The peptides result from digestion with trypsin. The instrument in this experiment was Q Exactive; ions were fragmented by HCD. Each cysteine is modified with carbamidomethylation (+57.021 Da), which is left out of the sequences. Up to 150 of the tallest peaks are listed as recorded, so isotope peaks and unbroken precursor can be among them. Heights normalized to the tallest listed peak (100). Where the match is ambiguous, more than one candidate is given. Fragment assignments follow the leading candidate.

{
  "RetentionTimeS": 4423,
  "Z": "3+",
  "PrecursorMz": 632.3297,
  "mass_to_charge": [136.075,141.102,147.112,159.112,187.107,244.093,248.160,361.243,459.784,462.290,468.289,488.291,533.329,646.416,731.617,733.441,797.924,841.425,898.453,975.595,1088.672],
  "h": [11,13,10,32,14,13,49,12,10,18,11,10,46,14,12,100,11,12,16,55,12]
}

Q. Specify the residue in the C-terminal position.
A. Lysine [K].

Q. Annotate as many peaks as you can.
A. y1 = 147.112, a2 = 159.112, b2 = 187.107, internal NE = 244.093, y2 = 248.160, y3 = 361.243, y4 = 462.290, y8^2 = 488.291, y5 = 533.329, y6 = 646.416, y7 = 733.441, y15^2 = 898.453, y9 = 1088.672

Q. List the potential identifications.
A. {"VSDNEDFLK(gg)SLATLTK": "99%"}

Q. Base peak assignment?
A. The signal at m/z 733.441 is annotated y7: the last 7 residues (SLATLTK), charge 1+.

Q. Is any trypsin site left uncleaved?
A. No, none.

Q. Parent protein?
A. Protein-arginine deiminase type-4 (Padi4, Q9Z183), residues 313 to 328.